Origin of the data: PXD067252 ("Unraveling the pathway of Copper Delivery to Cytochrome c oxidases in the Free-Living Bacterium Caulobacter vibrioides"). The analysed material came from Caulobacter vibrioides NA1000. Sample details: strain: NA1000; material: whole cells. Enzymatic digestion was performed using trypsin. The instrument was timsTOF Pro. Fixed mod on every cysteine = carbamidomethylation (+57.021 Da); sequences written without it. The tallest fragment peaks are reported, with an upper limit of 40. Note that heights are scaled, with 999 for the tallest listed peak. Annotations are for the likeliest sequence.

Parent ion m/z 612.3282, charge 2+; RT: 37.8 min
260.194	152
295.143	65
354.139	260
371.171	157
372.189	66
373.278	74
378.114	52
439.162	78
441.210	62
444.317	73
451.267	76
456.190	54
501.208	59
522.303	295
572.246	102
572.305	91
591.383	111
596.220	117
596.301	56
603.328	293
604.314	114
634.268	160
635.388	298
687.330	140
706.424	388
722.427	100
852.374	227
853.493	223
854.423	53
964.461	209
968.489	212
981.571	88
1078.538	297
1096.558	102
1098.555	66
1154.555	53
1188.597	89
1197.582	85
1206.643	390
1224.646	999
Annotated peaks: 451.267 -> y3, 522.303 -> y4, 635.388 -> y5, 706.424 -> y6, 853.493 -> y7, 371.171 -> b3, 354.139 -> b3-17, 501.208 -> b4-17, 572.246 -> b5-17, 603.328 -> parent-18^2
Candidate peptides:
- QNQFALAYLR (almost certain, 99%)
PTMs: none
Molecular formula: C56H86N16O15
Monoisotopic mass: 1222.6459 Da
Precursor error: -3.3 ppm
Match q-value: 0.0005
Protein match: Tetratricopeptide repeat family protein (CCNA_01396, A0A0H3C996)
Residues: 289-298
Species: Caulobacter vibrioides
Likely co-fragmented peptide: KQDMMFAILK [z=2] - 372.189 -> b3, 444.317 -> y4, 591.383 -> y5, 634.268 -> b5, 722.427 -> y6, 852.374 -> b7, 968.489 -> y8, 1078.538 -> b9, 1096.558 -> y9